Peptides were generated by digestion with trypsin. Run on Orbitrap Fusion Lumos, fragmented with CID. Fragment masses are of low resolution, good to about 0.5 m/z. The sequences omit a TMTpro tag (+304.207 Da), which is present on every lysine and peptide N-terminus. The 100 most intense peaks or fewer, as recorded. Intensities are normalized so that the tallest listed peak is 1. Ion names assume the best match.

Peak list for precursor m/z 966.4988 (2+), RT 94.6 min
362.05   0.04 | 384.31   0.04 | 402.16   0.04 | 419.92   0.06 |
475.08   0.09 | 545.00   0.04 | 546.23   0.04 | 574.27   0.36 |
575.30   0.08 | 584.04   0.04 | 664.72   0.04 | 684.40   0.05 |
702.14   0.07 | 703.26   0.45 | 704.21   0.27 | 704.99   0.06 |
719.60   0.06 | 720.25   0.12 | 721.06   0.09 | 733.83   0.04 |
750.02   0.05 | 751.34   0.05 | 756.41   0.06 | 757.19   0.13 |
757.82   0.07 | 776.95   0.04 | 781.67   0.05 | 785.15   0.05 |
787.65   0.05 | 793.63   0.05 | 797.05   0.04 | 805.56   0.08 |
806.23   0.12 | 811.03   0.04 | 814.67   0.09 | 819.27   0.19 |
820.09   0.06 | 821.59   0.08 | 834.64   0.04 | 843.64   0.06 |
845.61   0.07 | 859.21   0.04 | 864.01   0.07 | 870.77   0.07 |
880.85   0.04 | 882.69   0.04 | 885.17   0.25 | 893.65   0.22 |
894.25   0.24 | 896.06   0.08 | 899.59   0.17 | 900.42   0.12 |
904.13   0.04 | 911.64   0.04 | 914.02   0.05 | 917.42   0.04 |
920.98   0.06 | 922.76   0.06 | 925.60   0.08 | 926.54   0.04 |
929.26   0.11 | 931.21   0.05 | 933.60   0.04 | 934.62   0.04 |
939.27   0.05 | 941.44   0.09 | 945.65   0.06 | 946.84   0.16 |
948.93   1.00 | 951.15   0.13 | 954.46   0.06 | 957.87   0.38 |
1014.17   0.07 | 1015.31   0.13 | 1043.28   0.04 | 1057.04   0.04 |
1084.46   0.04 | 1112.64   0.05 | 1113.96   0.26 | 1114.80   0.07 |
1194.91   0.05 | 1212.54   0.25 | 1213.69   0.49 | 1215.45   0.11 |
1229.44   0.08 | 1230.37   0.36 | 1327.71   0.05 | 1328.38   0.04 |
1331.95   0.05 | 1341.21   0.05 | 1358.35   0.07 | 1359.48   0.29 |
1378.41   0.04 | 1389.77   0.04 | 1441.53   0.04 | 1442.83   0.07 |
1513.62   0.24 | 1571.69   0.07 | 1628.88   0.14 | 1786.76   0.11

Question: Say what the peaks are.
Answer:
y4: 419.92
y7 +DNA: 720.25
y8 +V: 819.27
y12: 1229.44
b1 +G: 362.05
b2 +L: 475.08
b3 +V: 574.27
b4 +E: 703.26
b6 +PV: 899.59
b10: 1327.71
y4-H2O: 402.16
y7-H2O: 702.14
y10-H2O: 1015.31
b9 or y12-NH3: 1212.54
b3 M+1: 575.30
b4 M+1: 704.21
y8 M+1: 820.09
b6 M+1: 900.42

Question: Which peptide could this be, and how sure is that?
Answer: GLVEPVDVVDNADGTQ
ID confidence: 99%